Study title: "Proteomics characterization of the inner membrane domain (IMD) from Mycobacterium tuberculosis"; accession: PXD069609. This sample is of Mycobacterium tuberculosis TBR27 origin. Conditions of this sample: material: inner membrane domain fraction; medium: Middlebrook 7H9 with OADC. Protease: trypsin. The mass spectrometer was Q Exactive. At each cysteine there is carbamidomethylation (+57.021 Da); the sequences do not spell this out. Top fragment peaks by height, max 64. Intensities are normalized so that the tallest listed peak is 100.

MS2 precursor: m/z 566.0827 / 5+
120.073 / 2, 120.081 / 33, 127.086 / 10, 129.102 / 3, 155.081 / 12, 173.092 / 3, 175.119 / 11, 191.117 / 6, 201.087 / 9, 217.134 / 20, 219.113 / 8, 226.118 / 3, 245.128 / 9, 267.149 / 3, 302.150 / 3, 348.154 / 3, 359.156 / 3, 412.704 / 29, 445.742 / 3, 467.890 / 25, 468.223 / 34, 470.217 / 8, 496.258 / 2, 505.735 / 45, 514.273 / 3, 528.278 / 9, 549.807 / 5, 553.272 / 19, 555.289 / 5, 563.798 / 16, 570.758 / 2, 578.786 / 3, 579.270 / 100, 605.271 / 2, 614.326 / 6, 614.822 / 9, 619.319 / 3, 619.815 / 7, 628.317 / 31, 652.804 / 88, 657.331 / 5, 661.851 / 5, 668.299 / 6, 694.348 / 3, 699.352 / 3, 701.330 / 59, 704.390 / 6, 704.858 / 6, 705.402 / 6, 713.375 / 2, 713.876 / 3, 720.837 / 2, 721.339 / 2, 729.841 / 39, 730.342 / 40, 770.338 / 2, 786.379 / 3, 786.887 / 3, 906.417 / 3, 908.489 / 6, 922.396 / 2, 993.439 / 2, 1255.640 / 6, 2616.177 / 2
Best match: DKDVVHTLFAEIGPFFADRDGGYTR (prob. 99%)
PTMs: none; Molecular formula: C128H188N34O39; Monoisotopic mass: 2825.3773 Da; Precursor error: -0.1 ppm; Explained intensity: 91%; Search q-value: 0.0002; Protein match: Large ribosomal subunit protein bL17 (rplQ, P9WHD3); Organism: Mycobacterium tuberculosis; Precursor neutral mass: 2825.377 Da; Stretches of unproven order: D1-D3, V4-H6, T7-L8, G21-T24
Labelled peaks:
y10++	579.270
y11++	652.804
y12++	701.330
y9++	505.735
y13++ M+1	730.342
y13++	729.841
y12+++ M+1	468.223
imm. F	120.081
b11++	628.317
y7++	412.704
y12+++	467.890
internal-PF-CO	217.134
y5+	553.272
b10++	563.798
internal-GP	155.081
y1+	175.119
internal-GP-CO	127.086
internal-PF	245.128
internal-AE	201.087
b9++	528.278
internal-FA	219.113
y8++	470.217
b11+	1255.640
b13-NH3++	704.858
y6+	668.299
b8+	908.489
internal-FA-CO	191.117
b10-NH3++	555.289
y14++ M+1	786.887
b2-H2O+	226.118
b8-H2O++	445.742
b6+	694.348
b3+	359.156
internal-FAE	348.154
b13++ M+1	713.876
internal-GPF	302.150
internal-AE-CO	173.092
y14++	786.379
b11-H2O++	619.319
y13-H2O++ M+1	721.339
y8-NH3+	922.396
y13-H2O++	720.837
y10-NH3++	570.758
y9-NH3+	993.439
b13++	713.375